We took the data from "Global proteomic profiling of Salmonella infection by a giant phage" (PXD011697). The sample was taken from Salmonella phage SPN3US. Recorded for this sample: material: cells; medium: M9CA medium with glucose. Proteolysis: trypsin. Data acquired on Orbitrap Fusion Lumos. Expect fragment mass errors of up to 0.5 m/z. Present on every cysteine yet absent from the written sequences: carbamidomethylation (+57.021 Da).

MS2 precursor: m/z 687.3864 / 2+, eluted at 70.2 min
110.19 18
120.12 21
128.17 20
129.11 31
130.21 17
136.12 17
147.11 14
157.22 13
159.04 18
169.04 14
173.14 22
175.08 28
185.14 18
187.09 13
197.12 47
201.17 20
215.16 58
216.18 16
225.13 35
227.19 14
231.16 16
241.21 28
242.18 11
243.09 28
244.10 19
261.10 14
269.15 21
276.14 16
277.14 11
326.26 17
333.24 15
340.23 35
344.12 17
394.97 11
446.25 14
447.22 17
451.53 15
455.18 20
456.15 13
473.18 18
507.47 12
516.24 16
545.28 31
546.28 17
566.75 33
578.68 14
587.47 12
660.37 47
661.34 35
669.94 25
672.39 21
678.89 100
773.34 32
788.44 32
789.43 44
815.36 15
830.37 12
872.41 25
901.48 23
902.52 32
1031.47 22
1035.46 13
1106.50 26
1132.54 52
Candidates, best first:
1. (ac)-SLTEIKDVLASR (highly likely)
Mods: acetylation on the N-terminus
Formula: C59H104N16O21
Share of listed intensity explained: 28%
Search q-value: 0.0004
Neutral mass: 1372.758 Da
Residues whose order the peaks leave open: S1-L2, A10-S11
Peak labels:
110.19 18 unassigned
120.12 21 unassigned
128.17 20 unassigned
129.11 31 unassigned
130.21 17 unassigned
136.12 17 unassigned
147.11 14 unassigned
157.22 13 unassigned
159.04 18 unassigned
169.04 14 unassigned
173.14 22 unassigned
175.08 28 y(1)
185.14 18 unassigned
187.09 13 unassigned
197.12 47 unassigned
201.17 20 unassigned
215.16 58 a(2)
216.18 16 unassigned
225.13 35 b(2)-H2O
227.19 14 unassigned
231.16 16 unassigned
241.21 28 unassigned
242.18 11 unassigned
243.09 28 b(2)
244.10 19 unassigned
261.10 14 unassigned
269.15 21 unassigned
276.14 16 unassigned
277.14 11 unassigned
326.26 17 unassigned
333.24 15 y(3)
340.23 35 unassigned
344.12 17 b(3)
394.97 11 y(7)^2+
446.25 14 y(4)
447.22 17 unassigned
451.53 15 y(8)^2+
455.18 20 b(4)-H2O
456.15 13 unassigned
473.18 18 b(4)
507.47 12 unassigned
516.24 16 unassigned
545.28 31 y(5)
546.28 17 unassigned
566.75 33 y(10)^2+
578.68 14 unassigned
587.47 12 unassigned
660.37 47 y(6)
661.34 35 unassigned
669.94 25 unassigned
672.39 21 unassigned
678.89 100 unassigned
773.34 32 unassigned
788.44 32 y(7)
789.43 44 unassigned
815.36 15 unassigned
830.37 12 unassigned
872.41 25 unassigned
901.48 23 y(8)
902.52 32 unassigned
1031.47 22 unassigned
1035.46 13 unassigned
1106.50 26 unassigned
1132.54 52 unassigned